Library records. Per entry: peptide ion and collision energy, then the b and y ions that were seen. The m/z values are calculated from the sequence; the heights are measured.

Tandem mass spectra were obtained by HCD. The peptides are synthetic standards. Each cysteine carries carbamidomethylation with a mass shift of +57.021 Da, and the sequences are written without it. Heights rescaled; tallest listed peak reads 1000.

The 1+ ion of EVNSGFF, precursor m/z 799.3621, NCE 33
313.15/1000 [y2]
229.12/958 [b2]
343.16/708 [b3]
166.09/417 [y1]
487.21/312 [b5]
430.19/271 [b4]
571.25/271 [y5]
634.28/167 [b6]
457.21/146 [y4]
370.18/104 [y3]

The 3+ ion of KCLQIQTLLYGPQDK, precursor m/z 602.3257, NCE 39
544.27/1000 [y5]
707.34/790 [y6]
487.25/610 [y4]
530.28/360 [b4]
643.36/350 [b5]
820.42/350 [y7]
262.14/200 [y2]
872.47/140 [b7]
771.42/110 [b6]
933.50/90 [y8]
436.74/80 [b7++]
985.55/80 [b8]
147.11/70 [y1]
289.13/70 [b2]
1034.55/70 [y9]
265.64/60 [b4++]
390.20/60 [y3]
244.13/40 [y4++]
386.21/40 [b6++]
772.42/40 [b13++]
354.17/30 [y6++]
322.18/20 [b5++]
1098.63/10 [b9]

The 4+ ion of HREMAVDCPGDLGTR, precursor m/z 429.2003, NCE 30
420.20/1000 [b7++]
333.19/900 [y3]
446.27/750 [y4]
500.21/650 [b8++]
561.30/510 [y5]
839.38/460 [b7]
618.32/300 [y6]
625.29/260 [b5]
175.12/240 [y1]
313.15/220 [b5++]
362.68/210 [b6++]
724.36/160 [b6]
358.19/130 [y7++]
715.37/90 [y7]
634.76/80 [b11++]
276.17/70 [y2]
554.25/70 [b4]
223.64/60 [y4++]
277.63/50 [b4++]
577.25/50 [b10++]
999.41/50 [b8]
294.17/40 [b2]
212.11/20 [b3++]
423.21/10 [b3]

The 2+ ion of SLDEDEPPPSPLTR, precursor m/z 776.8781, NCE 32
864.49/1000 [y8]
432.75/270 [y8++]
767.44/260 [y7]
384.22/130 [y7++]
670.39/120 [y6]
316.15/90 [b3]
201.12/80 [b2]
486.30/80 [y4]
993.54/70 [y9]
1108.56/70 [y10]
560.22/50 [b5]
445.19/30 [b4]
1237.61/30 [y11]
1352.63/30 [y12]
175.12/20 [y1]
573.34/20 [y5]
689.26/20 [b6]
276.17/10 [y2]

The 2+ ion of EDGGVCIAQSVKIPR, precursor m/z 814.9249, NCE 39
898.55/1000 [y8]
272.17/870 [y2]
1171.66/640 [y10]
175.12/470 [y1]
827.51/410 [y7]
1011.63/380 [y9]
699.45/340 [y6]
513.35/270 [y4]
359.12/240 [b4]
385.26/210 [y3]
458.19/90 [b5]
612.42/80 [y5]
245.08/70 [b2]
302.10/60 [b3]
586.33/50 [y10++]

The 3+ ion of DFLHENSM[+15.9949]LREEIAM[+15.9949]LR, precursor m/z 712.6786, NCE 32
748.40/1000 [y6]
263.10/904 [b2]
812.40/827 [y13++]
880.92/596 [y14++]
747.87/404 [y12++]
513.25/269 [b4]
175.12/250 [y1]
642.29/192 [b5]
937.47/135 [y15++]
690.85/115 [y11++]
288.20/77 [y2]
376.19/77 [b3]
506.28/77 [y4]
619.36/77 [y5]
759.34/77 [b12++]
815.88/77 [b13++]
851.40/77 [b14++]
877.44/77 [y7]
517.28/58 [y8++]
647.34/58 [y10++]
756.33/58 [b6]
573.82/38 [y9++]
924.92/38 [b15++]
843.36/19 [b7]

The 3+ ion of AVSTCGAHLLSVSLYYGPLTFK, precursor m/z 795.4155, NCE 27
825.45/1000 [y7]
988.51/880 [y8]
662.39/830 [y6]
1107.57/620 [y20++]
171.11/340 [b2]
1188.63/280 [y10]
605.37/210 [y5]
1010.51/200 [b10]
1101.60/190 [y9]
395.23/140 [y3]
642.32/140 [b13++]
1374.73/130 [y12]
294.18/120 [y2]
1097.54/120 [b11]
494.76/90 [y8++]
897.42/80 [b9]
1283.64/80 [b13]
1396.73/80 [b14]
147.11/60 [y1]
258.14/60 [b3]
519.22/60 [b5]
549.27/60 [b11++]
1064.05/60 [y19++]
1196.61/60 [b12]
505.76/50 [b10++]
780.40/50 [b15++]
890.44/50 [b17++]
698.87/40 [b14++]
1013.53/40 [y18++]